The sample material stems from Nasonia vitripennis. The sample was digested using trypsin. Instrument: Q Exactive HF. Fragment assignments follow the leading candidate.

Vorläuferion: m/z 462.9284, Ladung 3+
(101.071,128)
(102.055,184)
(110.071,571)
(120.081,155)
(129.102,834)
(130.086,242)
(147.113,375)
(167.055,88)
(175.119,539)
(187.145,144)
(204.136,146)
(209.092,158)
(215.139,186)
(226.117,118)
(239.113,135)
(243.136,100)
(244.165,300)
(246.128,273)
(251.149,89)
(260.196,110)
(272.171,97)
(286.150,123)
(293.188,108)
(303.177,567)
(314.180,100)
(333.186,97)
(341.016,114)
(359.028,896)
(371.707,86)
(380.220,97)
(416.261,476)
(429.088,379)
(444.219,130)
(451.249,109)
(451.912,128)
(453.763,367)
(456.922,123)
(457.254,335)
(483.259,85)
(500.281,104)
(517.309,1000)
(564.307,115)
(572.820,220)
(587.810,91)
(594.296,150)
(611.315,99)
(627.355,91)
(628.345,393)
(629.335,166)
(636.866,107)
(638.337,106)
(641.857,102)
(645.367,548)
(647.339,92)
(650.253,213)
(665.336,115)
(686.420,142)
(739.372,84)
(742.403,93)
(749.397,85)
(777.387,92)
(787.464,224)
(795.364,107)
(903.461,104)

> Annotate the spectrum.
y1 at 175.119; y2 at 303.177; y3 at 416.261; y4 at 517.309; y5 at 645.367; y9^2 at 572.820; y10^2 at 636.866; b4 at 500.281; b6 at 742.403; b6^2 at 371.707; y2-NH3 at 286.150; y5-H2O at 627.355; y5-NH3 at 628.345; y5-H2O^2 at 314.180; y9-NH3^2 at 564.307; b2-NH3 at 226.117; b4-NH3 at 483.259; precursor-H2O^3 at 456.922; precursor-NH3^3 at 457.254; immonium Q at 101.071; immonium E at 102.055

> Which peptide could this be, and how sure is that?
1. NKKELEQTIQR [98%]

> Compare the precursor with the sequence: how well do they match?
The mass error is +0.5 ppm, as the calculated m/z is 462.9282.